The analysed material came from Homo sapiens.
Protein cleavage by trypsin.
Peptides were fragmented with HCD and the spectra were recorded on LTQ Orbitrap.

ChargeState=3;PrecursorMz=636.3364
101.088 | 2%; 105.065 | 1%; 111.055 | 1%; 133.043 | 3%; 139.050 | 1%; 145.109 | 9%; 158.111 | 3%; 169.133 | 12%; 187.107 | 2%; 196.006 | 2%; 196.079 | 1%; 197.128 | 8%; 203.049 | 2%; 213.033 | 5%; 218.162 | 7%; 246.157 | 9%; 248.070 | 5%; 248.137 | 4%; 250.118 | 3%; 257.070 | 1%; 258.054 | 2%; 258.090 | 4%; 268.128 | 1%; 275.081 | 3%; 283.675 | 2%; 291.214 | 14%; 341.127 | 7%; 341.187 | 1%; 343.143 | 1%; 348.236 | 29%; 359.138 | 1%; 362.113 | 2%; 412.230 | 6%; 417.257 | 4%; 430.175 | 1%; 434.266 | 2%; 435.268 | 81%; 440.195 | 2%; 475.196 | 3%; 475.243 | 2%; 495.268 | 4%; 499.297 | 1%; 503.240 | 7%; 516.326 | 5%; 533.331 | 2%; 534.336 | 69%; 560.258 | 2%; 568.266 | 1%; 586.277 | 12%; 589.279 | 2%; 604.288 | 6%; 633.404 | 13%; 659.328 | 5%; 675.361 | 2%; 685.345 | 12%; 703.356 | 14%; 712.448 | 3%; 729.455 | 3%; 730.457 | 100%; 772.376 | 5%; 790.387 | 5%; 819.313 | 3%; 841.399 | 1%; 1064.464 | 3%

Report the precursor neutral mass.
(m/z − 1.00728) × 3 = 1905.987 Da.

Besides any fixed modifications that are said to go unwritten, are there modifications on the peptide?
The answer is yes: an iTRAQ 4-plex tag on the N-terminus, carbamidomethylation on C3, carbamidomethylation on C7 and an iTRAQ 4-plex tag on K15.

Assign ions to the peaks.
{"291.21": "y1+", "348.24": "y2+", "435.27": "y3+", "534.34": "y4+", "633.40": "y5+", "730.46": "y6+", "246.16": "b1+", "503.24": "b3+", "604.29": "b4+", "703.36": "b5+", "790.39": "b6+", "1064.46": "b8+", "417.26": "y3-H2O+", "516.33": "y4-H2O+", "712.45": "y6-H2O+", "586.28": "b4-H2O+", "685.35": "b5-H2O+", "772.38": "b6-H2O+", "218.16": "a1+", "475.24": "a3+", "675.36": "a5+", "169.13": "PV-CO internal", "187.11": "VS internal", "197.13": "PV internal", "248.07": "SC(+57.02) internal", "258.09": "PC(+57.02) internal", "275.08": "C(+57.02)N internal", "341.13": "PC(+57.02)T-H2O internal", "359.14": "PC(+57.02)T internal", "362.11": "SC(+57.02)N internal", "475.20": "SC(+57.02)NI internal", "133.04": "C(cam) immonium", "145.11": "whole tag"}

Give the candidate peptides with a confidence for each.
(+144.10)-TPC(+57.02)TVSC(+57.02)NIPVVSGK(+144.10)
How sure: 99%
Other candidates: none close

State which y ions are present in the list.
y1, y2, y3, y4, y5 and y6.

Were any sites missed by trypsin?
No site was missed.

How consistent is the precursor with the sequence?
Taking 636.3371 as the calculated m/z, the error equals -1.2 ppm.